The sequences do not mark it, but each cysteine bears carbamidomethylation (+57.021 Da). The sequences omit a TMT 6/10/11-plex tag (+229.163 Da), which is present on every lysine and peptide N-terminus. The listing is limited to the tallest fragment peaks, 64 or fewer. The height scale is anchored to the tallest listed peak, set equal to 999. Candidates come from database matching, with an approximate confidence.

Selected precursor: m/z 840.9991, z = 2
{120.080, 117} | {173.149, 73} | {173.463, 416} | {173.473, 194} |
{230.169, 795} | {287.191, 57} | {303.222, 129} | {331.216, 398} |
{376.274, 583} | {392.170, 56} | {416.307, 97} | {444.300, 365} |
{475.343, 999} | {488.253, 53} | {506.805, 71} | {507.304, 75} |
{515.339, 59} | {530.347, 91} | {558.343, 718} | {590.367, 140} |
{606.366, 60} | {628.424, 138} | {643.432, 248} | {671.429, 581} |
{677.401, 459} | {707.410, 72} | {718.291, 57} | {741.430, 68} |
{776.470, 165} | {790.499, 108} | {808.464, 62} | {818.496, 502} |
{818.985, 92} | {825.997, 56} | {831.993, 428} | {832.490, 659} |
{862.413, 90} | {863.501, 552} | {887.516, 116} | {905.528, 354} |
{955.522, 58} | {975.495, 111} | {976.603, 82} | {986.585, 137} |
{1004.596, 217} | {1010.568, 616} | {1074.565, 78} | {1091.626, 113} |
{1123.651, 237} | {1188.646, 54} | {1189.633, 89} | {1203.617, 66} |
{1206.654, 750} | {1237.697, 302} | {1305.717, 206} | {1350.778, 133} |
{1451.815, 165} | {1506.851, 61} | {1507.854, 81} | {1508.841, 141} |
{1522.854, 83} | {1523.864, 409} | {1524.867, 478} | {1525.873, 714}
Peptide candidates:
  TLNLFSVSDVK (0.99)
Monoisotopic mass: 1679.9864 Da
Explained intensity: 73%
Species: Chaetomium thermophilum
Precursor neutral mass: 1679.984 Da
Residues whose order the peaks leave open: none
Fragment assignments: 475.343 -> y_2, 230.169 -> cleaved tag, 1206.654 -> b_9, 558.343 -> b_3, 832.490 -> precursor-NH3(2+), 1010.568 -> y_7, 376.274 -> y_1, 671.429 -> b_4, 863.501 -> y_6, 818.496 -> b_5, 677.401 -> y_4, 831.993 -> precursor-H2O(2+), 331.216 -> b_1, 444.300 -> b_2, 905.528 -> b_6, 1237.697 -> y_9, 643.432 -> a_4, 1123.651 -> y_8, 1004.596 -> b_7, 1305.717 -> b_10, 776.470 -> y_5, 590.367 -> y_3, 986.585 -> b_7-H2O, 1350.778 -> y_10, 303.222 -> a_1, 120.080 -> immonium F, 887.516 -> b_6-H2O, 1091.626 -> b_8, 790.499 -> a_5, 416.307 -> a_2, 530.347 -> a_3, 1189.633 -> b_9-NH3, 976.603 -> a_7, 1188.646 -> b_9-H2O

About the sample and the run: Sample origin: Thermochaetoides thermophila. Proteolysis was carried out with trypsin. Mass spectrometer: Q Exactive Plus. Fragmentation method: HCD.